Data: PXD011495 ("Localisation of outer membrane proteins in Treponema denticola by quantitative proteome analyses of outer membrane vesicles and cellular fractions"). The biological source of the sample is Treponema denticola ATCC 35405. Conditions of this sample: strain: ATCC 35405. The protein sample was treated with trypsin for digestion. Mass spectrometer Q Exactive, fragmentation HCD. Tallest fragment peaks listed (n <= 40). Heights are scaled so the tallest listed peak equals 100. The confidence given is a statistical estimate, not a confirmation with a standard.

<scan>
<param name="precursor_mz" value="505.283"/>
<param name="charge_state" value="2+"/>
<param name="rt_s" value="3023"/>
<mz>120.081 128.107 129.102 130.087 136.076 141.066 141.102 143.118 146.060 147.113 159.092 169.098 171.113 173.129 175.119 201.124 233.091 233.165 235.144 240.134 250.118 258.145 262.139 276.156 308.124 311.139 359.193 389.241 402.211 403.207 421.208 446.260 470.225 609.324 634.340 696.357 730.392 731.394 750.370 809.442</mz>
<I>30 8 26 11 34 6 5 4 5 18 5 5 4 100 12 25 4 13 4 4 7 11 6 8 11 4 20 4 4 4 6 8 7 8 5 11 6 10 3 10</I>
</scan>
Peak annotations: 147.113 = y(1) +K | 276.156 = y(2) +E | 389.241 = y(3) +L | 446.260 = y(4) +G | 609.324 = y(5) +Y | 696.357 = y(6) +S | 809.442 = y(7) +L | 201.124 = b(2) +TV | 129.102 = y(1)-18 | 130.087 = y(1)-17 | 258.145 = y(2)-18 | 173.129 = a(2) | 143.118 = internal GL-28 | 171.113 = internal GL | 308.124 = internal SYG | 421.208 = internal LSYG | 136.076 = immonium Y
Top candidate: TVLSYGLEK, 0.99
PTMs: none | Elemental formula: C46H76N10O15 | Calculated monoisotopic mass: 1008.5492 Da | Matched intensity: 63% | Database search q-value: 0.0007 | Protein match: ABC transporter, ATP-binding protein (TDE_0182, Q73RA9) | Location: 176-184 | Protein's organism: Treponema denticola | Neutral mass: 1008.551 Da | Stretches of unproven order: T1-V2